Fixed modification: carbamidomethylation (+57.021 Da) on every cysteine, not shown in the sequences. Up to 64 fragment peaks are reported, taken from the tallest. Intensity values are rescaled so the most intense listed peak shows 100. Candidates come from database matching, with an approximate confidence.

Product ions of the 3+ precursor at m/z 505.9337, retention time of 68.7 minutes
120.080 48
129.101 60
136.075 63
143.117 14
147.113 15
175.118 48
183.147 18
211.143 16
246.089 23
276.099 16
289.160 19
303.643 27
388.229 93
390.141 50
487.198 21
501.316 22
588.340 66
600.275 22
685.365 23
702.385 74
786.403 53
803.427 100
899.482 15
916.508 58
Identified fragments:
- 175.118: y1 +R
- 289.160: y2 +N
- 388.229: y3 +V
- 501.316: y4 +L
- 588.340: y5 +S
- 702.385: y6 +N
- 803.427: y7 +T
- 916.508: y8 +I
- 276.099: b3 +SGM
- 390.141: b4 +N
- 487.198: b5 +P
- 600.275: b6 +L
- 685.365: y6-NH3
- 786.403: y7-NH3
- 899.482: y8-NH3
- 183.147: internal-PL-CO
- 211.143: internal-PL
- 246.089: internal-MN
Matches: {"SGMNPLITNSLVNR": "90%"}
Modified residues: none; Molecular formula: C63H110N20O21S; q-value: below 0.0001; Observed mass: 1514.779 Da; Order not fixed by the main ion series: S1-M3

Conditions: Biological source: Streptococcus mutans serotype C. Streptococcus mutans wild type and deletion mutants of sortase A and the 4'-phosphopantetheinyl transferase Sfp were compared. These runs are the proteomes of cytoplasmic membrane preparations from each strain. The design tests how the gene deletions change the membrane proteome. Peptides were produced with trypsin as the protease. MS/MS acquired on Q Exactive HF.